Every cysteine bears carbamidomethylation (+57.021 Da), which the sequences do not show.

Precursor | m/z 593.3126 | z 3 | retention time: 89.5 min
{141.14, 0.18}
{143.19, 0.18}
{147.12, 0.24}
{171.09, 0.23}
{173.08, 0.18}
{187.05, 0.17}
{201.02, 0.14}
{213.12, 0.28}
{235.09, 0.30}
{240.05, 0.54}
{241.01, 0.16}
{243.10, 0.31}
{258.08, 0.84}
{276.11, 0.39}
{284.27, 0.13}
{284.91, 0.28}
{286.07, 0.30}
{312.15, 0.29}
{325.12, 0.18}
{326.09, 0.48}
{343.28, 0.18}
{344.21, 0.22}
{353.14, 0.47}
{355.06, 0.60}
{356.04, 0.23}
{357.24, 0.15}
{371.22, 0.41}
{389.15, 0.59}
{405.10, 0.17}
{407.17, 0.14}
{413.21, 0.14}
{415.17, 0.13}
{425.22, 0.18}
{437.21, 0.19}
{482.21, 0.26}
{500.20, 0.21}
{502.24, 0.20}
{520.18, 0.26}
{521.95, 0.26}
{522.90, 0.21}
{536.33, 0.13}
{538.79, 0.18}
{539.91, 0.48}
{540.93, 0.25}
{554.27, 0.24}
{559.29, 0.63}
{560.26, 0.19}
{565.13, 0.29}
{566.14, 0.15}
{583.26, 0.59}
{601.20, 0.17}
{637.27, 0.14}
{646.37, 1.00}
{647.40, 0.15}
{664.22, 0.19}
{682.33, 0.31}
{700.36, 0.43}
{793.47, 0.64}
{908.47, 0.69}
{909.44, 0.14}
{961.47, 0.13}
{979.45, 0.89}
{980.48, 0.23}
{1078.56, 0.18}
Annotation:
147.12 y1
276.11 y2
389.15 y3
502.24 y4
559.29 y5
646.37 y6
793.47 y7
908.47 y8
979.45 y9
1078.56 y10
539.91 y10(2+)
258.08 b2
371.22 b3
500.20 b4
601.20 b5
700.36 b6
961.47 y9-18
240.05 b2-18
353.14 b3-18
482.21 b4-18
583.26 b5-18
682.33 b6-18
560.26 y5 iso1
647.40 y6 iso1
909.44 y8 iso1
980.48 y9 iso1
Assignment: EQLETVVADFSGLLEK (prob. 99%)
Modified residues: none | Share of listed intensity explained: 57% | Backbone bonds with an ion: 14 of 15 | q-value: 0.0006

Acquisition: Proteins were proteolysed with trypsin. Dissociation method: HCD. MS2 resolution: low (0.5 m/z tolerance).